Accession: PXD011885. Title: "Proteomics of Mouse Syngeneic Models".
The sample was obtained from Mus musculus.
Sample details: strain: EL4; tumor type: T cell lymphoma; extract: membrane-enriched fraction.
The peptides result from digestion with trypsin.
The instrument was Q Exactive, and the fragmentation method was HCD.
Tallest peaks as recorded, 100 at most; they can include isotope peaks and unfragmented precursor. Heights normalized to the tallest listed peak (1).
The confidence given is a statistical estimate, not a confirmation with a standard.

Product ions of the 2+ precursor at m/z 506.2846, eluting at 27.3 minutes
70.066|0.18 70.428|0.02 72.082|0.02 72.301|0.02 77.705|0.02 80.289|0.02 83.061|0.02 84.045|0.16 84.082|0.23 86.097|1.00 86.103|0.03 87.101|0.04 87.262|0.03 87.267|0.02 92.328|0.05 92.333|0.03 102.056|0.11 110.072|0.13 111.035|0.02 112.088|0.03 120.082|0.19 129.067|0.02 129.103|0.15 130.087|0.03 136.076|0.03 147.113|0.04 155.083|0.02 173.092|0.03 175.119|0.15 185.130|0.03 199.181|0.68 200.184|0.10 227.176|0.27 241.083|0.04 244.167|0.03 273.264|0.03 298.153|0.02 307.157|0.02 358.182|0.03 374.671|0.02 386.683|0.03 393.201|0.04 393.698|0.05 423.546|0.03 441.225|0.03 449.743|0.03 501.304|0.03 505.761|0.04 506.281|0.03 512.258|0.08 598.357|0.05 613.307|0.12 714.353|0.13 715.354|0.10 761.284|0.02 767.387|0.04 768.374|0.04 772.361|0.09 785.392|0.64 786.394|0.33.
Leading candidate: LIATTAHER (very strong)
Chemical formula: C43H74N14O14; Monoisotopic mass: 1010.5509 Da; Matched intensity: 73%; Backbone bonds with an ion: 7 of 8; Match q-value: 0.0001; Species: Mus musculus; Measured neutral mass: 1010.555 Da; Residues whose order the peaks leave open: H7-E8
Labelled peaks:
| m/z | ion |
|---|---|
| 84.045 | immonium E-H2O |
| 86.097 | immonium L/I |
| 87.101 | immonium L/I isotope |
| 102.056 | immonium E |
| 110.072 | immonium H |
| 112.088 | immonium R-NH3 |
| 155.083 | int AT-H2O |
| 173.092 | int AT |
| 175.119 | y1 |
| 185.130 | int IA |
| 199.181 | a2 |
| 200.184 | a2 isotope |
| 227.176 | b2 |
| 298.153 | y5-H2O²⁺ |
| 307.157 | y5²⁺ |
| 393.201 | y7²⁺ |
| 441.225 | y3 |
| 449.743 | y8²⁺ |
| 506.281 | precursor²⁺ |
| 512.258 | y4 |
| 613.307 | y5 |
| 714.353 | y6 |
| 715.354 | y6 isotope |
| 767.387 | y7-H2O |
| 768.374 | y7-NH3 |
| 785.392 | y7 |
| 786.394 | y7 isotope |